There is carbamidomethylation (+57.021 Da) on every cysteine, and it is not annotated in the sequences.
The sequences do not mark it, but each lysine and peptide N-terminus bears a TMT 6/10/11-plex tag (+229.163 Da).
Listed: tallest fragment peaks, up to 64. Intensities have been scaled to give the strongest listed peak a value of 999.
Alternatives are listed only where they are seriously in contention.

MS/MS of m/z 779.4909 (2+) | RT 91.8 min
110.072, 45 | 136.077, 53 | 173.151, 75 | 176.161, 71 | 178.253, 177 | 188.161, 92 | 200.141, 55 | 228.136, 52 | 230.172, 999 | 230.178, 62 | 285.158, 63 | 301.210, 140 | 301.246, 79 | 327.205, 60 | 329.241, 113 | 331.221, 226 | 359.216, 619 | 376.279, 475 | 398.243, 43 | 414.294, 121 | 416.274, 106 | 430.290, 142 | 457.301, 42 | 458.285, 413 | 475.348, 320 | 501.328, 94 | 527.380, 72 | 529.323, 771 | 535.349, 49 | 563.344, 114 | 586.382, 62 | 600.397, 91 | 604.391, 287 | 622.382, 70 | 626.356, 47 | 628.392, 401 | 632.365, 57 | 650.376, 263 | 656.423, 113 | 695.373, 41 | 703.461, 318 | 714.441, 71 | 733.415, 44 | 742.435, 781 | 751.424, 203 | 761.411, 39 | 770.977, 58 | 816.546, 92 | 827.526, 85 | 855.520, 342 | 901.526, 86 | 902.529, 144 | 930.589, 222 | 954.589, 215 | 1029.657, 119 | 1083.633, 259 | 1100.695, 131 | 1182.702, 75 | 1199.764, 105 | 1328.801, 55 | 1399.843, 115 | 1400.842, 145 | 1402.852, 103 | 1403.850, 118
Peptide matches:
1) Q[Deamidated]VAVNIVEVK [high, 99%]
Molecular formula: C65[13C]8H126N14[15N]2O20; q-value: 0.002; Source protein: Small ribosomal subunit protein uS3 (rpsC, B8G1X2); Observed mass: 1556.967 Da; Residues the ladder does not order: none
Identified fragments: 200.141: internal NI-CO | 228.136: internal NI | 230.172: cleaved tag | 285.158: internal AVN | 327.205: internal VNI | 331.221: a1 | 359.216: b1 | 376.279: y1 | 398.243: internal AVNI | 430.290: a2 | 458.285: b2 | 475.348: y2 | 501.328: a3 | 529.323: b3 | 586.382: y3-H2O | 600.397: a4 | 604.391: y3 | 628.392: b4 | 703.461: y4 | 714.441: a5 | 742.435: b5 | 770.977: precursor-NH3(2+) | 816.546: y5 | 827.526: a6 | 855.520: b6 | 930.589: y6 | 954.589: b7 | 1029.657: y7 | 1083.633: b8 | 1100.695: y8 | 1182.702: b9 | 1199.764: y9

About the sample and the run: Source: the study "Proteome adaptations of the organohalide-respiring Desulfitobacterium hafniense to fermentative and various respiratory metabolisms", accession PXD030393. Sampled organism(s): Desulfitobacterium hafniense DCB-2. Experimental condition: strain: DCB-2; material: cells; extract: OFF-Gel peptide fraction; fraction: 02. Proteins were proteolysed with trypsin. Tandem mass spectra were obtained on Orbitrap Fusion Lumos by means of HCD fragmentation.